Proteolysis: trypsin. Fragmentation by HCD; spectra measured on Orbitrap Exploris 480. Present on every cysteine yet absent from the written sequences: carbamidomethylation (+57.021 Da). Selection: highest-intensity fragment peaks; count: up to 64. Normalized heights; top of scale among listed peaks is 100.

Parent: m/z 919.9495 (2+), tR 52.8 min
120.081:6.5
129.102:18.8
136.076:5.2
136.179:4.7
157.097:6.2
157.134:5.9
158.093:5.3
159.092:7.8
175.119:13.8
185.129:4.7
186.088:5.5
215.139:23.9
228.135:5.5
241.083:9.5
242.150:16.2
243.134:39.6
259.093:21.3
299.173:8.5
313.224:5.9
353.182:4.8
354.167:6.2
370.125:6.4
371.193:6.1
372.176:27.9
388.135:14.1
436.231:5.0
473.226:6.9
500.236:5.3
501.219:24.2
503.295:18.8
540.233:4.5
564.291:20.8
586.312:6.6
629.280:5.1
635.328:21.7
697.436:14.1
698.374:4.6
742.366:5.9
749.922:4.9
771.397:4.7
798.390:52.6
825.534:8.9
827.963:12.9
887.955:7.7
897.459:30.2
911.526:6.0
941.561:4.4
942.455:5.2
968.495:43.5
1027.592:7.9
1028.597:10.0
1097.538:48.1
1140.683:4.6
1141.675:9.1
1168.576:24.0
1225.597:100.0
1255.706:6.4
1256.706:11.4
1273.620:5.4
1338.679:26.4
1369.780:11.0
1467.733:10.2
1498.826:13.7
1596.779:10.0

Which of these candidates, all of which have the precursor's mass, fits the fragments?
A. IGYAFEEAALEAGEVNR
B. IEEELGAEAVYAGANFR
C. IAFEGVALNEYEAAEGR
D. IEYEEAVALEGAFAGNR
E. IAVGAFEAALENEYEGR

B
Count of matched b and y ions: 1 for A, 17 for B, 2 for C, 5 for D and 2 for E.

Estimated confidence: 0.99
What each peak is: Imm-F (120.081); Imm-Y (136.076); y1-17 (158.093); y1 (175.119); int(AN) (186.088); a2 (215.139); int(EE-18) (241.083); int(LGA) (242.150); b2 (243.134); int(EE) (259.093); b3-18 (354.167); int(EEE-18) (370.125); int(ELGA) (371.193); b3 (372.176); int(EEE) (388.135); y3 (436.231); a4 (473.226); b4 (501.219); y5 (564.291); y6 (635.328); b7 (742.366); y7 (798.390); y8 (897.459); y9 (968.495); y10 (1097.538); y11 (1168.576); y12 (1225.597); y13 (1338.679); y14 (1467.733); y15 (1596.779)